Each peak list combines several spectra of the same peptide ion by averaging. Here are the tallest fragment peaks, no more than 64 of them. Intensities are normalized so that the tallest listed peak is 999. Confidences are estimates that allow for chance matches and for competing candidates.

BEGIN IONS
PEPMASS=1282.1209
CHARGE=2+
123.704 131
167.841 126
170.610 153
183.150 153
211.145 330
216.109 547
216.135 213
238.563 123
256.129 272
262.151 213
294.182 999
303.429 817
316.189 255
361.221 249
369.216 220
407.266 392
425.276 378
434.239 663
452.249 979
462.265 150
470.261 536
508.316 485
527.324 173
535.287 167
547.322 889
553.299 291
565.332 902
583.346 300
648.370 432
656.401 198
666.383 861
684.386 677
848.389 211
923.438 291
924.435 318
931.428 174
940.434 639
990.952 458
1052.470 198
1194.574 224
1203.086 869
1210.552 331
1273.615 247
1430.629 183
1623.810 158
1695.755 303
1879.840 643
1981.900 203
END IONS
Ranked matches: {"SAPLTITPSPETSAGTEGPC(cam)FTVSR": 0.99}
Mods: carbamidomethylation on C20 | Monoisotopic mass: 2562.2272 Da | Intensity explained: 62% | Bond coverage: 13 of 24 | Residues whose order the peaks leave open: S1-A2, P8-S9, P10-A14, G15-T16, G18-F21, S24-R25
Identified fragments:
452.249 b(5)-18
565.332 b(6)-18
1203.086 y(23)^2
666.383 b(7)-18
684.386 b(7)
1879.840 y(18)
940.434 y(18)^2
470.261 b(5)
990.952 y(19)^2
425.276 internal PLTI
1210.552 y(11)
211.145 internal PL
924.435 y(8)+i
1695.755 y(16)
583.346 b(6)
923.438 y(8)
256.129 b(3)
316.189 internal TIT
361.221 y(3)
1273.615 precursor-17^2
1194.574 y(23)-17^2
369.216 b(4)
262.151 y(2)
848.389 y(16)^2
656.401 a(7)
1052.470 y(9)
931.428 y(18)-18^2
183.150 internal PL-28
462.265 y(4)

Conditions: Organism(s): Escherichia coli. For these spectra the fragmentation method was HCD.